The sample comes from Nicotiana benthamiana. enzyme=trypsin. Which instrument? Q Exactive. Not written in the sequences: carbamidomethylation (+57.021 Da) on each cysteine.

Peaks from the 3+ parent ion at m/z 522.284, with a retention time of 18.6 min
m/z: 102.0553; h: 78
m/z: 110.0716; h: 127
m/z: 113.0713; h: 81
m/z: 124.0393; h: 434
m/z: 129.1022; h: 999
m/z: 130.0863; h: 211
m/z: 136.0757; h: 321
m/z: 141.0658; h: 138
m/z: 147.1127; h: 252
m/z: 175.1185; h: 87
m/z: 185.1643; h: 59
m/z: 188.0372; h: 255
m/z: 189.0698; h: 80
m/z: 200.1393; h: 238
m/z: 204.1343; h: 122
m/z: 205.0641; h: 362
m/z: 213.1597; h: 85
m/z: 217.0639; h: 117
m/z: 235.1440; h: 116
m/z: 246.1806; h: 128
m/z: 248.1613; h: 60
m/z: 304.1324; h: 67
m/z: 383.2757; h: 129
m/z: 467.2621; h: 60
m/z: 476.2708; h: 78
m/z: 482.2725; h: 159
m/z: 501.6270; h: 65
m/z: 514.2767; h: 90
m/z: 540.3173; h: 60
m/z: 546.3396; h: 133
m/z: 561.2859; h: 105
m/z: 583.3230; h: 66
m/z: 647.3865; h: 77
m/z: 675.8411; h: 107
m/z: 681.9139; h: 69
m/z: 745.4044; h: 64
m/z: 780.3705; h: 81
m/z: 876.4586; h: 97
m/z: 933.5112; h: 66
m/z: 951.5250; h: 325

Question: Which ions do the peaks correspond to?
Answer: y1 (147.11) | y2 (246.18) | y5 (561.29) | b3 (383.28) | b4 (546.34) | b5 (647.39) | b7 (876.46) | y1-H2O (129.10) | y1-NH3 (130.09) | Imm-E (102.06) | Imm-Y (136.08)

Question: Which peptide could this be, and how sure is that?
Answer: RLIYTNDKGEEVK
Reliability: confident, 99%
Apparently also in the isolation window: GM[Oxidation]VLAKPGTITPHTK/3 at m/z 522.96, with b2 (205.06) | y2 (248.16) | b3 (304.13) | y4 (482.27) | y5 (583.32) | y9 (951.53)